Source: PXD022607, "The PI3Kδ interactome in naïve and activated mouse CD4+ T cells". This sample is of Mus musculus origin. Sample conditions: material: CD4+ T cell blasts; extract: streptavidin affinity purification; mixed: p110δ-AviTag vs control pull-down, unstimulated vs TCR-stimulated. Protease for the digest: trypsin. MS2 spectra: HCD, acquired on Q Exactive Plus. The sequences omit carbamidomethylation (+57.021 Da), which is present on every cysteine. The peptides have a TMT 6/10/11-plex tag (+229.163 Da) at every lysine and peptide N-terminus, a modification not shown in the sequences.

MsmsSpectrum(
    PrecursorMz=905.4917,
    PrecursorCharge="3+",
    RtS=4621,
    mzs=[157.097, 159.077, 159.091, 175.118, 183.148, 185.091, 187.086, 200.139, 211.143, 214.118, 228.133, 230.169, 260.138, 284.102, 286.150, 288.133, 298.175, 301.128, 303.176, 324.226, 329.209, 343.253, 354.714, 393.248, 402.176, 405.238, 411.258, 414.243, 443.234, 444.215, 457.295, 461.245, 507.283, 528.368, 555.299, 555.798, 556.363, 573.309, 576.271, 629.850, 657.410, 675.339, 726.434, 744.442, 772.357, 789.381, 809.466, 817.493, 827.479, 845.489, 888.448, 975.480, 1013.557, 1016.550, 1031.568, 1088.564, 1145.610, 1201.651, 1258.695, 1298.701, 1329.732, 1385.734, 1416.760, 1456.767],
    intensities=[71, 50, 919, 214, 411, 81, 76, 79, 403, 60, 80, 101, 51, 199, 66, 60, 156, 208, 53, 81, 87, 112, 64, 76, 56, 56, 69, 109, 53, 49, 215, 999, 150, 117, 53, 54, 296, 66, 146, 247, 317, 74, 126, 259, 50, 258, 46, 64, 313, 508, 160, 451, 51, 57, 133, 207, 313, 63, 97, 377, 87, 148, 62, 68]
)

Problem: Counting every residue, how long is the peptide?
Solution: Residue count: 23.

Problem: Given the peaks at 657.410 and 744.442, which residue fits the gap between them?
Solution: The distance between the peaks is 87.032, which fits the residue mass of serine (S), 87.032.

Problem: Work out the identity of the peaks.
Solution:
y1 +R: 175.118
y2 +Q: 303.176
y4 +GT: 461.245
y5 +D: 576.271
y6 +V: 675.339
y7 +N: 789.381
y8 +V: 888.448
y9 +S: 975.480
y10 +L: 1088.564
y11 +L: 1201.651
y12 +P: 1298.701
y13 +S: 1385.734
y14 +A: 1456.767
b1 +L: 343.253
b2 +N: 457.295
b3 +V: 556.363
b4 +T: 657.410
b5 +S: 744.442
b6 +T: 845.489
b7 +W: 1031.568
b8 +N: 1145.610
b9 +L: 1258.695
b10 +A: 1329.732
b11 +S: 1416.760
y2-NH3: 286.150
y4-H2O: 443.234
y4-NH3: 444.215
y7-NH3: 772.357
b5-H2O: 726.434
b6-H2O: 827.479
b7-H2O: 1013.557
a3: 528.368
a6: 817.493
internal SP-CO: 157.097
internal AS: 159.077
internal PL-CO: 183.148
internal SP: 185.091
internal NL-CO: 200.139
internal PL: 211.143
internal NV: 214.118
internal NL: 228.133
internal TW-CO: 260.138
internal TW: 288.133
internal SPL: 298.175
internal WN: 301.128
internal PLL: 324.226
internal TWN: 402.176
internal SPLL: 411.258
immonium W: 159.091
tag ion: 230.169

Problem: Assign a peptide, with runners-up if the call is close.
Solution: LNVTSTWNLASPLLSVNVDGTQR
Conf.: firm, 99%
Alternative assignments: -

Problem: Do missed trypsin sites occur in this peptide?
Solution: There are none.

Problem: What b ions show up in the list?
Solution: b1, b2, b3, b4, b5, b6, b7, b8, b9, b10 and b11.

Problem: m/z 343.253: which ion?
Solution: m/z 343.253 corresponds to b1, i.e. the first residue (L), charge 1+.

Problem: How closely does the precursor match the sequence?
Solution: Against the calculated m/z of 905.4940, the error is -2.5 ppm.